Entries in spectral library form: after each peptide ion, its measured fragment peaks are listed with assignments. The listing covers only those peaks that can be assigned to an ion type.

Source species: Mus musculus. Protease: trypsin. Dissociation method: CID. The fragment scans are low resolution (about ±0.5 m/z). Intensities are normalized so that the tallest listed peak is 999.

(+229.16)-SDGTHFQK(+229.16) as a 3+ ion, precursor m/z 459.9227
• 326.23   236 (y3 2+)
• 364.17   999 (b5 2+)
• 376.18   414 (y1)
• 394.64   195 (y4 2+)
• 432.12   293 (b2)
• 437.84   526 (b6 2+)
• 454.05   554 (precursor-H2O 3+)
• 473.83   629 (y6 2+)
• 501.69   331 (b7 2+)
• 504.22   723 (y2)
• 505.25   132 (y2 M+1)
• 590.09   344 (b4)
• 651.31   584 (y3)
• 652.38   90 (y3 M+1)
Estimated probability: 0.99

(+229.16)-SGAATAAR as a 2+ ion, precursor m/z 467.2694
• 175.05   271 (y1)
• 229.10   134 (y2-NH3)
• 289.11   48 (a1)
• 317.14   113 (y3 or b1)
• 374.10   50 (b2)
• 418.28   50 (y4)
• 445.17   380 (b3)
• 458.24   999 (precursor-H2O 2+)
• 489.06   59 (y5)
• 516.11   145 (b4)
• 599.14   119 (b5-H2O or y7-H2O)
• 617.21   478 (y7)
• 618.23   71 (y7 M+1)
• 670.08   69 (b6-H2O)
• 688.16   485 (b6)
• 689.11   92 (b6 M+1)
• 759.19   540 (b7)
• 760.24   134 (b7 M+1)
Estimated probability: 0.99

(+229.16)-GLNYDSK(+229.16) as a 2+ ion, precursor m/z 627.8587
• 287.23   54 (b1)
• 376.32   65 (y1)
• 400.28   109 (b2)
• 463.29   980 (y2)
• 464.15   84 (y2 M+1)
• 578.12   74 (y3)
• 619.02   375 (precursor-H2O 2+)
• 677.20   54 (b4)
• 741.37   69 (y4)
• 792.19   999 (b5)
• 793.29   105 (b5 M+1)
• 855.17   135 (y5)
Estimated probability: 0.99

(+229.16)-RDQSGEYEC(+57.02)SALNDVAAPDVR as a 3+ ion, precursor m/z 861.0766
• 274.20   120 (y2)
• 486.19   45 (y4)
• 501.23   21 (b2)
• 557.24   31 (y5)
• 597.74   23 (b8 2+)
• 628.24   48 (y6)
• 721.52   34 (b10 2+)
• 727.28   62 (y7)
• 757.08   91 (b11 2+)
• 813.24   54 (b12 2+)
• 842.30   24 (y8)
• 843.31   13 (y8 M+1)
• 928.23   260 (b14 2+)
• 956.35   44 (y9)
• 957.40   24 (y9 M+1)
• 977.69   88 (b15 2+)
• 1013.31   133 (b16 2+)
• 1048.82   169 (b17 2+)
• 1069.47   23 (y10)
• 1070.60   12 (y10 M+1)
• 1145.60   25 (b19-H2O 2+)
• 1154.94   999 (b19 2+)
Estimated probability: 0.99